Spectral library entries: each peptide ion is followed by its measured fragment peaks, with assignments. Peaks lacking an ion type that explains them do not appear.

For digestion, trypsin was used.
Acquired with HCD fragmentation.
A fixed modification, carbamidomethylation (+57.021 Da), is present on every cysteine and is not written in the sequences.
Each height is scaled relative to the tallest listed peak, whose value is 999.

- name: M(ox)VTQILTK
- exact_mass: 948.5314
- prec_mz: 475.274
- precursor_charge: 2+
# Ion m/z	Abundance	Ion
147.113	334	y1
183.113	127	b2-CH4SO
219.116	999	a2
230.113	301	internal TQ
230.150	129	y2-H2O
247.110	219	b2
248.161	435	y2
343.197	296	internal TQI
361.244	338	y3
443.275	399	prec-CH4SO²⁺
456.280	52	internal TQIL
525.302	163	b5-CH4SO
585.366	53	y5-NH3
602.389	168	y5
703.435	825	y6
802.502	115	y7
$$$$
ID confidence: very high

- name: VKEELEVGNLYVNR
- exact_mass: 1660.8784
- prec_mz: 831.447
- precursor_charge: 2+
# Ion m/z	Abundance	Ion
228.170	96	b2
286.139	164	internal EVG
551.295	163	y4
778.431	133	y6
781.917	375	y13²⁺
835.445	999	y7
934.512	567	y8
1063.549	751	y9
1176.637	416	y10
1177.640	456	y10 isotope
1305.679	416	y11
1434.715	898	y12
$$$$
ID confidence: very high

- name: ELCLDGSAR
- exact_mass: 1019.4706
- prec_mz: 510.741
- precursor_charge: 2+
# Ion m/z	Abundance	Ion
175.119	207	y1
215.139	712	a2
225.122	132	b2-H2O
243.134	127	b2
286.140	172	internal LDG
385.155	523	b3-H2O
390.209	999	y4
505.234	884	y5
618.317	803	y6
778.349	676	y7
779.355	681	y7 isotope
$$$$
ID confidence: very high

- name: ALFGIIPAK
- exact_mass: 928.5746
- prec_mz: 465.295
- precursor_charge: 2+
# Ion m/z	Abundance	Ion
141.101	19	internal PA-CO
147.112	126	y1
157.134	597	a2
169.097	48	internal PA
177.102	14	internal FG-CO
185.128	194	b2
205.097	58	internal FG
218.150	82	y2
233.165	40	internal LF-CO
261.159	11	internal LF
282.180	13	internal IPA
284.198	17	internal GII
297.192	62	y3-H2O
315.202	999	y3
318.181	199	internal LFG
373.235	11	y7²⁺
389.217	39	b4
410.275	16	y4-H2O
428.286	166	y4
431.265	19	internal LFGI
541.372	63	y5
598.391	336	y6
745.459	302	y7
$$$$
ID confidence: very high

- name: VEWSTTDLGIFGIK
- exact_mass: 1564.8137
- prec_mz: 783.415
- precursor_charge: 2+
# Ion m/z	Abundance	Ion
147.113	96	y1
159.092	999	imm. W
201.123	392	a2
229.118	331	b2
246.124	33	internal WS-CO
256.108	20	internal WS-H2O
260.196	43	y2
274.120	71	internal WS
288.133	39	internal EW-CO
298.117	57	internal EW-H2O
316.130	29	internal EW
317.218	145	y3
375.204	40	internal GIFG
415.197	77	b3
464.286	395	y4
502.232	44	b4
577.371	64	y5
634.392	345	y6
747.475	274	y7
862.502	228	y8
963.551	353	y9
1046.585	36	y10-H2O
1064.598	328	y10
1133.618	44	y11-H2O
1151.629	490	y11
1337.707	224	y12
$$$$
ID confidence: very high

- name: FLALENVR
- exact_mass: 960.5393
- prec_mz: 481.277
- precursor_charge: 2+
# Ion m/z	Abundance	Ion
157.134	49	internal LA-CO
175.119	76	y1
185.128	36	internal LA
233.164	476	a2
244.092	22	internal EN
257.160	10	y2-NH3
261.159	181	b2
332.196	36	b3
371.203	22	y3-NH3
388.230	75	y3
517.272	170	y4
630.356	233	y5
684.369	37	y6-NH3
701.392	999	y6
814.480	117	y7
$$$$
ID confidence: very high